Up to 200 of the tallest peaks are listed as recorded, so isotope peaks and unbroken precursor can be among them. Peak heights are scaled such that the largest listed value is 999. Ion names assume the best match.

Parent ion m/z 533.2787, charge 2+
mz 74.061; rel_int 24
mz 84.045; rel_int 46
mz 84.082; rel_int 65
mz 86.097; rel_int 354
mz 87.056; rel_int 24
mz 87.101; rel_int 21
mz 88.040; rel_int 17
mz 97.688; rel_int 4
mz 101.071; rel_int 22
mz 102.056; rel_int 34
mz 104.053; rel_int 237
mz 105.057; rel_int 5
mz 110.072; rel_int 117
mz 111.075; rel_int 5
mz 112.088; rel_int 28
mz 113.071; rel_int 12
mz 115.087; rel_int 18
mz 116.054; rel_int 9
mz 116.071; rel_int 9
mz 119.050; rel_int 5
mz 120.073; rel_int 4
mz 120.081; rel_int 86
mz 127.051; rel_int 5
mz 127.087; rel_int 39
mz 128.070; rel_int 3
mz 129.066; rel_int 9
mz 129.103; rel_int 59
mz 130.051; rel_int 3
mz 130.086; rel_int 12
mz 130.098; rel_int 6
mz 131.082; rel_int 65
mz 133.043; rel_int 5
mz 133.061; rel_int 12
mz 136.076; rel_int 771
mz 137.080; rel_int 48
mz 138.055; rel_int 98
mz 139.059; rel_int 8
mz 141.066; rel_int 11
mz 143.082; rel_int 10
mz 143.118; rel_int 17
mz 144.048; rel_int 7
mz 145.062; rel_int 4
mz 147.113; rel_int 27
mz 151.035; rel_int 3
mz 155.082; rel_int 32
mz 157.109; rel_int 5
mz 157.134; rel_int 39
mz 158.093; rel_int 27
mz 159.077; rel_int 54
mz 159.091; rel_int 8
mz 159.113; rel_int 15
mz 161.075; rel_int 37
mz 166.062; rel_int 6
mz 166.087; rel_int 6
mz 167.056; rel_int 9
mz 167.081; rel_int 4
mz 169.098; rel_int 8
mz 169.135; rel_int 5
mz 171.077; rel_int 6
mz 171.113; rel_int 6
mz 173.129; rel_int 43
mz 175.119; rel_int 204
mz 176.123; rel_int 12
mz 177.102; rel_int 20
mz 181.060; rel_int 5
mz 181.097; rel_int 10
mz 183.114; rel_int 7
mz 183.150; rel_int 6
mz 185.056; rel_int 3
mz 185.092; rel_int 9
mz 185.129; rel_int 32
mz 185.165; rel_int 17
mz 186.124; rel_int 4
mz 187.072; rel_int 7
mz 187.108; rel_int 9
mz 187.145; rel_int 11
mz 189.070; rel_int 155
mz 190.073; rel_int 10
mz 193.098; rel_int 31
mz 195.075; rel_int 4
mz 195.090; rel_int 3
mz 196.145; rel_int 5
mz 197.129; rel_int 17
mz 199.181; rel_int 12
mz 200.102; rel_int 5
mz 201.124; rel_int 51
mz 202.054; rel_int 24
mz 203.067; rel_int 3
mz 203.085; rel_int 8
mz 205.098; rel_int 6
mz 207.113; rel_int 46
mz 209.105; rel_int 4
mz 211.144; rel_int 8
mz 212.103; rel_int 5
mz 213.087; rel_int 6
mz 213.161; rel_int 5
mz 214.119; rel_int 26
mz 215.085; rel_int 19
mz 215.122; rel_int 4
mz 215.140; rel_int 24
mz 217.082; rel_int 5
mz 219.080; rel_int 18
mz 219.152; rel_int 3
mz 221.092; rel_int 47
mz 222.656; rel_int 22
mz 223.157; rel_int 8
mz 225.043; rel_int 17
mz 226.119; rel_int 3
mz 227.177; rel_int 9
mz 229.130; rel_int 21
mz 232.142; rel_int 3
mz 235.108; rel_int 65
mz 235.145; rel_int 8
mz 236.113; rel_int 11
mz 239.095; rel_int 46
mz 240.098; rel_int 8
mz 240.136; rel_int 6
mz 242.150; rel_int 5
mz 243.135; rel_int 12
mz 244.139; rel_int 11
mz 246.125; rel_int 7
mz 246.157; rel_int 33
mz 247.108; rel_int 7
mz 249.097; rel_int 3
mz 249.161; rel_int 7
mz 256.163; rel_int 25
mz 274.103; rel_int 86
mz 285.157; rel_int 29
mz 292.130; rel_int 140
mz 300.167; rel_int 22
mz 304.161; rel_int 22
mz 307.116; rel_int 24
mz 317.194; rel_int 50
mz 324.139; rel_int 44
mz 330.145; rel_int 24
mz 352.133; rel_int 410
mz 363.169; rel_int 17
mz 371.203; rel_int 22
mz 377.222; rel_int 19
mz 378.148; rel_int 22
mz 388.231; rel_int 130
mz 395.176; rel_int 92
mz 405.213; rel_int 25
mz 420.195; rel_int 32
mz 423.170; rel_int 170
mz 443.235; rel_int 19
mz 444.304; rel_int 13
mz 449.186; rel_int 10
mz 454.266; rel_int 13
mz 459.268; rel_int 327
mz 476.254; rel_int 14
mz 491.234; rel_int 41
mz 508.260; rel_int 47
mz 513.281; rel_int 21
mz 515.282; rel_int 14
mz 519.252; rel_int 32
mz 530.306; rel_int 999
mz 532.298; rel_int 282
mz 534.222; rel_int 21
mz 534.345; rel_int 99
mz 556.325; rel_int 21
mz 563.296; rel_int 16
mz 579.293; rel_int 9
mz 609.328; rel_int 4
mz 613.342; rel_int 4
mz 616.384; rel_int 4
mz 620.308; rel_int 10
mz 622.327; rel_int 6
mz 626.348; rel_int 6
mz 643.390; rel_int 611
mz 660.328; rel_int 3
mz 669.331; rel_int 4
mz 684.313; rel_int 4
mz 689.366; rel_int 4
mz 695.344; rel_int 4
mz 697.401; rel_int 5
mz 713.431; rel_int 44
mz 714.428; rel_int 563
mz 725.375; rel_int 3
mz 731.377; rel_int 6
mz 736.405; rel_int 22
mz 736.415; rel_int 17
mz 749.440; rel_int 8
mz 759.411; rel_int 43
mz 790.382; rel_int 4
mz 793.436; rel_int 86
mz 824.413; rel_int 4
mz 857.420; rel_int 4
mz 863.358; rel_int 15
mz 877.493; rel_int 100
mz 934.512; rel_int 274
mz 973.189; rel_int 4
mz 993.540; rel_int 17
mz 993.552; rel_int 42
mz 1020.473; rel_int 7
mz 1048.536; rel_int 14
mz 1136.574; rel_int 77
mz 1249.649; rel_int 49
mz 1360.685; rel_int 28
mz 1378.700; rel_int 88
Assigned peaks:
| m/z | ion |
|---|---|
| 175.119 | y1 +R |
| 246.157 | y2 +A |
| 317.194 | y3 +A |
| 388.231 | y4 +A |
| 459.268 | y5 +A |
| 530.306 | y6 +A |
| 643.390 | y7 +I |
| 714.428 | y8 +A |
| 877.493 | y9 +Y |
| 934.512 | y10 +G |
| 189.070 | b2 +MG |
| 352.133 | b3 +Y |
| 423.170 | b4 +A |
| 157.109 | y1-H2O |
| 158.093 | y1-NH3 |
| 229.130 | y2-NH3 |
| 300.167 | y3-NH3 |
| 371.203 | y4-NH3 |
| 513.281 | y6-NH3 |
| 697.401 | y8-NH3 |
| 161.075 | a2 |
| 324.139 | a3 |
| 395.176 | a4 |
| 115.087 | AA-CO internal |
| 143.082 | AA internal |
| 157.134 | AI-CO internal |
| 185.129 | AI internal |
| 193.098 | GY-CO internal |
| 207.113 | YA-CO internal |
| 214.119 | AAA internal |
| 221.092 | GY internal |
| 235.108 | YA internal |
| 285.157 | AAAA internal |
| 292.130 | GYA internal |
| 405.213 | GYAI internal |
| 86.097 | imm. L/I |
| 104.053 | imm. M |
| 112.088 | imm. R-NH3 |
| 136.076 | imm. Y |
| 87.101 | imm. L/I iso1 |
| 105.057 | imm. M iso1 |
| 137.080 | imm. Y iso1 |
| 176.123 | y1 iso1 |
| 190.073 | b2 iso1 |
| 215.122 | AAA internal iso1 |
| 236.113 | YA internal iso1 |
Matches:
1. MGYAIAAAAAR [0.99]
Modifications: none
Error: -0.8 ppm
Cleavages seen: 10 of 10
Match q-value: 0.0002
Source protein: Coenzyme A biosynthesis bifunctional protein CoaBC (coaBC, A0A7H8ULM1)
Residues: 216-226
Species: Enterobacter cloacae
Order taken from the database: none

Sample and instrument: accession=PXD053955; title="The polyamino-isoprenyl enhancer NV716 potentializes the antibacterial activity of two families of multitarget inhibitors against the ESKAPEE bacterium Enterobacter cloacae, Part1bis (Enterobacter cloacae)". The sample was sourced from Enterobacter cloacae. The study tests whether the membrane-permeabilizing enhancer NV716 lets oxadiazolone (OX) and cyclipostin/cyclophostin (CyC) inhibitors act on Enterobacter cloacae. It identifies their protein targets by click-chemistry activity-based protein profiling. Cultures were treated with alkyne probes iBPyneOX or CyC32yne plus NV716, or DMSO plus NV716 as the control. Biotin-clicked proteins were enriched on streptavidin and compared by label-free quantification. The peptides come from proteins digested with trypsin. Run on Q Exactive Plus. Processing: isotope clusters collapsed and converted to charge 1; other peaks left as measured.